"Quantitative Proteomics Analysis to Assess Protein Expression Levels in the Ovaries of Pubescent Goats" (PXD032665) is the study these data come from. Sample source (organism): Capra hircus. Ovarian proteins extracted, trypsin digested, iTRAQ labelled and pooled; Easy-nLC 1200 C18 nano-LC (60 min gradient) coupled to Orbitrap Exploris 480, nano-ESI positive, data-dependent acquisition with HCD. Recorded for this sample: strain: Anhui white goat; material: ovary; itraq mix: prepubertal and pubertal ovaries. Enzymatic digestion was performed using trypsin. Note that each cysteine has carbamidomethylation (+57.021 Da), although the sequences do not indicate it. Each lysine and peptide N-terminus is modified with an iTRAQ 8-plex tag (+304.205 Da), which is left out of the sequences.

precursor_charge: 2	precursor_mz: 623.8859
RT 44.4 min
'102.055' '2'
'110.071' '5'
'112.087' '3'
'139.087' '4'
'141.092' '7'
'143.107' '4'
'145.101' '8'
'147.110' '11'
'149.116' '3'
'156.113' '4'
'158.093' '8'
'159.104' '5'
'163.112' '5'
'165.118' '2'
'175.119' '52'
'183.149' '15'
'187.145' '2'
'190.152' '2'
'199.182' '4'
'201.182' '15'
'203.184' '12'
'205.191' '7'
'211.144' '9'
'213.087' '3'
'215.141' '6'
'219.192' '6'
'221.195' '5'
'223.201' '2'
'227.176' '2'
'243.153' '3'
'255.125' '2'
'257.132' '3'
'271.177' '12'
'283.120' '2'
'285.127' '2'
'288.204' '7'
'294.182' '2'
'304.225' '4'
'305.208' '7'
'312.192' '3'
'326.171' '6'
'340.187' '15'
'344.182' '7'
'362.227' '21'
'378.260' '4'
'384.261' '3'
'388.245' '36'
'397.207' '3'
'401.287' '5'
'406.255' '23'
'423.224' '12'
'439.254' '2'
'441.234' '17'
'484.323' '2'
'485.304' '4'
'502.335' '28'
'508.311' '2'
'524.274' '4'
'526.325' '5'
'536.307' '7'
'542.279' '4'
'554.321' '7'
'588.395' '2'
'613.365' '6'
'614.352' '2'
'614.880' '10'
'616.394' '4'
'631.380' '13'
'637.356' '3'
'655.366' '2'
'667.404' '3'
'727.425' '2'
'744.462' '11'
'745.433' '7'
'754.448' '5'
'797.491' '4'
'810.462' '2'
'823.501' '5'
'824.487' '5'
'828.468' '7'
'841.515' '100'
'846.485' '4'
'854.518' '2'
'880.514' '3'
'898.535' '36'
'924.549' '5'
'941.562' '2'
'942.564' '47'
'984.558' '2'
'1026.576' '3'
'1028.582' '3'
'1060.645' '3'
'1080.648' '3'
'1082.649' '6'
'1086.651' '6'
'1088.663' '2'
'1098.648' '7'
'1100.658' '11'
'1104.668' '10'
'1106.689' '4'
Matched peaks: y1 +R (175.12), y2 +I (288.20), y3 +L (401.29), y4 +T (502.34), y5 +E (631.38), y6 +I (744.46), y7 +P (841.52), b1 +T (406.26), b3 +PI (616.39), b4 +E (745.43), b5 +T (846.49), y1-NH3 (158.09), y2-NH3 (271.18), y3-NH3 (384.26), y4-H2O (484.32), y5-H2O (613.37), y5-NH3 (614.35), y7-H2O (823.50), y7-NH3 (824.49), b2-H2O (485.30), b4-H2O (727.43), b5-H2O (828.47), b6-H2O (941.56), a3 (588.40), prec-H2O(2+) (614.88), internal PI-CO (183.15), internal TL-CO (187.15), internal LI-CO (199.18), internal PI (211.14), internal TL (215.14), internal LI (227.18), internal IET-H2O (326.17), internal PIE (340.19), internal IET (344.18), internal PIET (441.23), internal PIETL (554.32), internal PIETLI (667.40), imm(E) (102.06), imm(R-NH3) (112.09)
Candidates, best first: {"TPIETLIR": "99%"}
Modifications: only the fixed ones; Molecular formula: C49[13C]7H99N14[15N]O16; Monoisotopic mass: 1245.7599 Da; Error: -2.2 ppm; Matched intensity: 51%